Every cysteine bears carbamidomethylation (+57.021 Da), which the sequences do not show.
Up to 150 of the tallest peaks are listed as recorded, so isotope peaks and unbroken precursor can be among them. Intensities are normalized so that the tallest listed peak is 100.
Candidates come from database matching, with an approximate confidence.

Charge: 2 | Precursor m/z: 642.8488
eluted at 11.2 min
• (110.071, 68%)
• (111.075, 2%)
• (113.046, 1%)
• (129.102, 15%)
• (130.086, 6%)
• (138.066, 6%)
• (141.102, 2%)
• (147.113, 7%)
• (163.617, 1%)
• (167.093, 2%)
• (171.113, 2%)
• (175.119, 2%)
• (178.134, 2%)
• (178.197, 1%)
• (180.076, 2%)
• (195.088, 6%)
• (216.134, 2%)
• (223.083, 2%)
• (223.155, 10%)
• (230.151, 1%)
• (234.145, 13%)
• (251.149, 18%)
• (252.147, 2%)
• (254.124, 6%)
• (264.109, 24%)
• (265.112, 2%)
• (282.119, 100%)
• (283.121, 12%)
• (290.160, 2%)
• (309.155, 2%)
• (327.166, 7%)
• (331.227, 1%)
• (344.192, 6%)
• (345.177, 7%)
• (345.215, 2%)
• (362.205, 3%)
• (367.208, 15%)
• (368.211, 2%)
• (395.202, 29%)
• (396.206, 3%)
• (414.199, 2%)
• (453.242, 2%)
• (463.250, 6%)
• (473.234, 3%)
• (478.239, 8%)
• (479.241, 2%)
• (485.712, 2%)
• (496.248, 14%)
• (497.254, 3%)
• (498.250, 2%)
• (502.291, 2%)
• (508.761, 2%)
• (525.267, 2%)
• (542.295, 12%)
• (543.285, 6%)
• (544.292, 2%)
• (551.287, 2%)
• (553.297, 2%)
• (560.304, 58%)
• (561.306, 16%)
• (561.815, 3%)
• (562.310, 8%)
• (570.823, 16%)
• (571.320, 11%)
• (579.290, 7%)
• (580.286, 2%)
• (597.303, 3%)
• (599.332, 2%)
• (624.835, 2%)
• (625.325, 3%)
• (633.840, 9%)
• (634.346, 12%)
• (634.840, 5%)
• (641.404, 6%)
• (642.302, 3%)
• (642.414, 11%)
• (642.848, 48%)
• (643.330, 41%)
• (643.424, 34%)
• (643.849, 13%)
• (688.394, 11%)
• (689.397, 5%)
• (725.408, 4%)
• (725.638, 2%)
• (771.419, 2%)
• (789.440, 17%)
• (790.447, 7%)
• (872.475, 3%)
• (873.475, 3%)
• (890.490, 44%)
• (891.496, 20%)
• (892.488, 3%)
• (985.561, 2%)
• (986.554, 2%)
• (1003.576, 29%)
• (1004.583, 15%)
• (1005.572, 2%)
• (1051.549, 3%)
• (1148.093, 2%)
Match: SGHLTTKPTQSK - secure
Formula: C54H93N17O19
Calculated mass: 1283.6834 Da
Intensity explained: 81%
Backbone bonds with an ion: 11 of 11
Protein: Kinesin-like protein KIF14 (KIF14, Q15058)
Precursor neutral mass: 1283.683 Da
Residues whose order the peaks leave open: none
Peaks accounted for:
147.11,y1+
234.15,y2+
362.21,y3+
463.25,y4+
560.30,y5+
688.39,y6+
789.44,y7+
890.49,y8+
1003.58,y9+
502.29,y9++
570.82,y10++
599.33,y11++
282.12,b3+
395.20,b4+
496.25,b5+
597.30,b6+
1051.55,b10+
129.10,y1-H2O+
130.09,y1-NH3+
216.13,y2-H2O+
344.19,y3-H2O+
345.18,y3-NH3+
542.30,y5-H2O+
872.48,y8-H2O+
985.56,y9-H2O+
561.82,y10-H2O++
264.11,b3-H2O+
478.24,b5-H2O+
579.29,b6-H2O+
453.24,b9-H2O++
254.12,a3+
367.21,a4+
633.84,prec-H2O++
642.85,prec++
167.09,internal GH-CO
195.09,internal GH
223.16,internal HL-CO
230.15,internal TK
251.15,internal HL
309.16,internal PTQ-H2O
327.17,internal PTQ
414.20,internal PTQS
110.07,imm H
111.08,imm H M+1
265.11,b3-H2O+ M+1
283.12,b3+ M+1
368.21,a4+ M+1
396.21,b4+ M+1
479.24,b5-H2O+ M+1
497.25,b5+ M+1
561.31,y5+ M+1
562.31,y5+ M+2
571.32,y10++ M+1
634.35,prec-H2O++ M+1
689.40,y6+ M+1
790.45,y7+ M+1
873.48,y8-H2O+ M+1
891.50,y8+ M+1
1004.58,y9+ M+1

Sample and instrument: organism=Homo sapiens. The sample: run type: fraction series; strain: MHCC97H; material: cells; health: hepatocellular carcinoma; method: Q Exactive, data-dependent LC-MS/MS. The experiment used HCD for fragmentation.